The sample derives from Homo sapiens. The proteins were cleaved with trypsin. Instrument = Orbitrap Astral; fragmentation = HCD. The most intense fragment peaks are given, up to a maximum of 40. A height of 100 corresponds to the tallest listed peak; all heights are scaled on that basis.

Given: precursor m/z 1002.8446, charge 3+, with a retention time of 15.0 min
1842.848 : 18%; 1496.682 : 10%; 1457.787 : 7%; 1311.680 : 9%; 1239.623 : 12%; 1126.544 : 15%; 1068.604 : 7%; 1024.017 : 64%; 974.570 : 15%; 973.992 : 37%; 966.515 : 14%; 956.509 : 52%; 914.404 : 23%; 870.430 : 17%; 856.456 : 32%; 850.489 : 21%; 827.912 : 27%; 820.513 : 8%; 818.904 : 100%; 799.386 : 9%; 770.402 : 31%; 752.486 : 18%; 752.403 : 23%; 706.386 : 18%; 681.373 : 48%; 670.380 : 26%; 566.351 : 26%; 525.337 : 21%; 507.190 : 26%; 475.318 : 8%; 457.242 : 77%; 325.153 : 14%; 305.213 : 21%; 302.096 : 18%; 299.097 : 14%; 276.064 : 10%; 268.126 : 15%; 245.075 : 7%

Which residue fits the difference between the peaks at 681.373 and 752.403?
The difference is 71.030, which corresponds to alanine (A), residue mass 71.037.

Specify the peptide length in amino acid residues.
Residue count: 22.

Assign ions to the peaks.
566.35 [y2 +DK(+304.21)], 681.37 [y3 +D], 752.40 [y4 +A], 966.52 [y6 +DV], 1126.54 [y7 +C(+57.02)], 1239.62 [y8 +L], 856.46 [b5], 457.24 [b6^2 +G], 1311.68 [b10], 770.40 [b12^2 +LD], 827.91 [b13^2 +D], 818.90 [b13-H2O^2], 276.06 [internal C(+57.02)D], 305.21 [whole tag]

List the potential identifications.
(+304.21)-LEHGDGGILDLDDILC(+57.02)DVADDK(+304.21)
Reliability: high, 99%
Runners-up: n/a

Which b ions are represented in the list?
b5, b6, b10, b12 and b13.

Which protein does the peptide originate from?
Partitioning defective 3 homolog (PARD3, Q8TEW0), residues 51 to 72.

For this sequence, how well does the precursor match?
The error is -1.0 ppm, given a calculated m/z of 1002.8456.